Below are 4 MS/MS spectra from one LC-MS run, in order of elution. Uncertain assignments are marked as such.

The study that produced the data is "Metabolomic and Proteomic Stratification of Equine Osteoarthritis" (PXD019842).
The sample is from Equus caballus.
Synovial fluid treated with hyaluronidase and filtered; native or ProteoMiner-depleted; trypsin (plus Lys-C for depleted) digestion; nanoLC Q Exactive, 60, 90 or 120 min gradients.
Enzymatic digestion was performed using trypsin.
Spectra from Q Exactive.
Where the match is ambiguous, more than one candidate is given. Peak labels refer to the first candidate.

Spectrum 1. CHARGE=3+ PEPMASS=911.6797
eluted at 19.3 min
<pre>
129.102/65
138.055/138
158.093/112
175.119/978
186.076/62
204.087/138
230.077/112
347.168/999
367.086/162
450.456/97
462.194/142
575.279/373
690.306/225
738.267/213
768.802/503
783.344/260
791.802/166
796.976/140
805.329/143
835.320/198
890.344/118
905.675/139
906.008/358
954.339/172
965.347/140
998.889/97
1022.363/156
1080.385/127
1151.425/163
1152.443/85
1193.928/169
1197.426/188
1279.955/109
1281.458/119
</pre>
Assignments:
175.119  y1 +R
347.168  y3 +GD
462.194  y4 +D
575.279  y5 +I
690.306  y6 +D
805.329  y7 +D
1080.385  y9 +C[Carbamidomethyl]D
1151.425  y10 +A
768.802  y14^2
890.344  y16^2 +QD
835.320  y22^3
230.077  b2 +ND
367.086  b3 +D[Cation:Na]
738.267  b6 +QKD
954.339  b8 +TD
1197.426  b10 +QD
791.802  b14^2
1022.363  b18^2
1193.928  b21^2 +DID
1279.955  b23^2 +GD
158.093  y1-17
905.675  prec-18^3
906.008  prec-17^3
Peptide call: NDDQKDTDQDGRGDAC[Carbamidomethyl]DDDIDGDR with a sodium ion in place of a proton (+21.982 Da) (unlocalised) (prob. 90%)

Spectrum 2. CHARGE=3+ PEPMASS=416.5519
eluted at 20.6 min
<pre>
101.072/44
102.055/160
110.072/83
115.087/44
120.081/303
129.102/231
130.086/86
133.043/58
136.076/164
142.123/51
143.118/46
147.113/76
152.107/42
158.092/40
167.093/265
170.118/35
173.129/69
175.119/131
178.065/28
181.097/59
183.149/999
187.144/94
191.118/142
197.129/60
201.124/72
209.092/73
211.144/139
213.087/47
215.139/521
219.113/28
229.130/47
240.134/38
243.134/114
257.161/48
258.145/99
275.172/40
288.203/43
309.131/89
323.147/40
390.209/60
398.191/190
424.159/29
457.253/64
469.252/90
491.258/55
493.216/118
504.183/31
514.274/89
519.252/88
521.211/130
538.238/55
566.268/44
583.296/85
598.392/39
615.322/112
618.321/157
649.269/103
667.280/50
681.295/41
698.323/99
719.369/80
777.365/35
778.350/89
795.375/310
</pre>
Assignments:
147.113  y1 +K
275.172  y2 +Q
469.252  y3 +H[Carbamidomethyl]
583.296  y4 +N
698.323  y5 +D
795.375  y6 +P
398.191  y6^2
243.134  b2 +IE
129.102  y1-18
130.086  y1-17
257.161  y2-18
258.145  y2-17
566.268  y4-17
681.295  y5-17
777.365  y6-18
778.350  y6-17
215.139  a2
424.159  int DNH[Carbamidomethyl]
521.211  int PDNH[Carbamidomethyl]
649.269  int PDNH[Carbamidomethyl]Q
101.072  Imm-Q
102.055  Imm-E
110.072  Imm-H
Peptide call: IEPIPDNH[Carbamidomethyl]QK (prob. 90%)
PTMs: carbamidomethylation on H8

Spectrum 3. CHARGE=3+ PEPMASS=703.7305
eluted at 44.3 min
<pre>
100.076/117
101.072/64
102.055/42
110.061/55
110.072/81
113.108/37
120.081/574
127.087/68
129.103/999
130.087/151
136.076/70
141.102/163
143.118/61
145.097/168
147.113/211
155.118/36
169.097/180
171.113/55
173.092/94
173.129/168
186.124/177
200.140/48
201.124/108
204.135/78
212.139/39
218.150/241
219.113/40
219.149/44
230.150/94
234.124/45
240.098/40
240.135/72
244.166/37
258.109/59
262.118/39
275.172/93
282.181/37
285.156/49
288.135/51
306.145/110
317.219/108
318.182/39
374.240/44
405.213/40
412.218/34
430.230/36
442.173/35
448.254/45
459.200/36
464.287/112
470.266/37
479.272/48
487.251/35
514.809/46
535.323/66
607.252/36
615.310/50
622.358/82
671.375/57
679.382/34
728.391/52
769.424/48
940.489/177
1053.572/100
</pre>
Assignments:
147.113  y1 +K
218.150  y2 +A
317.219  y3 +V
464.287  y4 +F
535.323  y5 +A
622.358  y6 +S
769.424  y7 +F
940.489  y9 +GN
1053.572  y10 +L
487.251  b4
615.310  b5 +Q
728.391  b6 +L
479.272  b8^2 +KT
129.103  y1-18
130.087  y1-17
200.140  y2-18
201.124  y2-17
470.266  b8-18^2
101.072  a1
285.156  int LGN
288.135  int FSA-18
306.145  int FSA
318.182  int AFV
405.213  int SAFV
102.055  Imm-E
120.081  Imm-F
Peptide call: [Carbamidomethyl]-ATKEQLKTVLGNFSAFVAK (prob. 35%); or ATK[Carbamidomethyl]EQLKTVLGNFSAFVAK (prob. 15%); or ATKE[Carbamidomethyl]QLKTVLGNFSAFVAK (prob. 15%); or ATKEQLK[Carbamidomethyl]TVLGNFSAFVAK (prob. 5%); or something unlisted (prob. 30%)

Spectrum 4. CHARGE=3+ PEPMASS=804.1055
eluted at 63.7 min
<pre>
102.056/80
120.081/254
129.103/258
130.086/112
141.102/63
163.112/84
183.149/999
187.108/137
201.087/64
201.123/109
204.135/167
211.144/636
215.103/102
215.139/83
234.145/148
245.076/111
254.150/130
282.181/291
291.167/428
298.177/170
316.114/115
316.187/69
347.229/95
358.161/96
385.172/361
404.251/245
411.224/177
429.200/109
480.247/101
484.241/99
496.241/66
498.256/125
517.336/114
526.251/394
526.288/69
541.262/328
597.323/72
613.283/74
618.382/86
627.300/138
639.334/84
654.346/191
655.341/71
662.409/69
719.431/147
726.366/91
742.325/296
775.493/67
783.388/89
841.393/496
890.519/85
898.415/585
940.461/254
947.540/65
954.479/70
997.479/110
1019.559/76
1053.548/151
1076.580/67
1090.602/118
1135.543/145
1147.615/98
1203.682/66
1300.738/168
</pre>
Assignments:
234.145  y2 +SK
347.229  y3 +L
662.409  y6 +TTI
775.493  y7 +I
890.519  y8 +D
1019.559  y9 +E
1090.602  y10 +A
1203.682  y11 +L
1300.738  y12 +P
254.150  b2 +[Carbamidomethyl]-VP
541.262  b5 +TAD
654.346  b6 +L
783.388  b7 +E
898.415  b8 +D
997.479  b9 +V
130.086  y1-17
129.103  a1
282.181  int PLA
298.177  int ITT-18
316.114  int AED
316.187  int ITT
358.161  int DLE
385.172  int PTAD
411.224  int PLAE
429.200  int ADLE
498.256  int PTADL
526.251  int PLAED
627.300  int PTADLE
639.334  int PLAEDI
102.056  Imm-E
Peptide call: [Carbamidomethyl]-VPTADLEDVLPLAEDITTILSK (prob. 65%); or VPTADLEDVLPLAEDITTILSK[Carbamidomethyl] (prob. 5%); or something unlisted (prob. 30%)